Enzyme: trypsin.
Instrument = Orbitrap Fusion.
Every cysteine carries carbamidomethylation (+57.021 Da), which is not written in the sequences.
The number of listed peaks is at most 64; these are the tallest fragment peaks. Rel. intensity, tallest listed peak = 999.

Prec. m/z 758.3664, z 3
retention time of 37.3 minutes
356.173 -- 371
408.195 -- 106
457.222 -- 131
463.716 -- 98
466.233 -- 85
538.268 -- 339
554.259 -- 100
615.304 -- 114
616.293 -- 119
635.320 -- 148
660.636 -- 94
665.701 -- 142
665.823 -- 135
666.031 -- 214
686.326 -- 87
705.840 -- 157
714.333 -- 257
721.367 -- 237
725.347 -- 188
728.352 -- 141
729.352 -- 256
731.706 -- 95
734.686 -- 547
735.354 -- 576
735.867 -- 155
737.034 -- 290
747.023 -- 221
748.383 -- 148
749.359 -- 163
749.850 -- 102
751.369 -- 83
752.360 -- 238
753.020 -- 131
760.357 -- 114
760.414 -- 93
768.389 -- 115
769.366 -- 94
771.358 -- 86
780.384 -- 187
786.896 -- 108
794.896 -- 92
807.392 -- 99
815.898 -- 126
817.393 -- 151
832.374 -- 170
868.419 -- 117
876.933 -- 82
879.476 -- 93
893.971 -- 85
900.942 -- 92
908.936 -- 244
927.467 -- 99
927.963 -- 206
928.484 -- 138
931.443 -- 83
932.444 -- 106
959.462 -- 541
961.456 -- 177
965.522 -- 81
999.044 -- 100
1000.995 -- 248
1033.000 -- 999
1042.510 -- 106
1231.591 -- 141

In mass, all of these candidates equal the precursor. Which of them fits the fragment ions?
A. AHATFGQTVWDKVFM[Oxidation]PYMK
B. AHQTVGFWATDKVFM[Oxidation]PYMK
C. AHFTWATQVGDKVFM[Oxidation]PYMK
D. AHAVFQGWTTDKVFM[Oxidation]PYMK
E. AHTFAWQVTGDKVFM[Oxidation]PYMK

Result: C, AHFTWATQVGDKVFM[Oxidation]PYMK. b and y ion matches: 9 for A, 8 for B, 20 for C, 8 for D and 15 for E.

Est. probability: 0.98
Assignments: 538.268 = y4, 832.374 = y6, 931.443 = y7, 466.233 = y7^2+, 1231.591 = y10, 616.293 = y10^2+, 665.823 = y11^2+, 780.384 = y13^2+, 815.898 = y14^2+, 908.936 = y15^2+, 959.462 = y16^2+, 1033.000 = y17^2+, 734.686 = y18^3+, 356.173 = b3, 457.222 = b4, 714.333 = b6, 408.195 = b7^2+, 1042.510 = b9, 721.367 = b13^2+, 794.896 = b14^2+, 868.419 = b15^2+, 748.383 = y13-CH4SO^2+, 807.392 = y14-NH3^2+, 927.467 = y16-CH4SO^2+, 1000.995 = y17-CH4SO^2+, 463.716 = b8-NH3^2+, 737.034 = precursor-CH4SO^3+, 752.360 = precursor-H2O^3+, 927.963 = y16-CH4SO^2+ 13C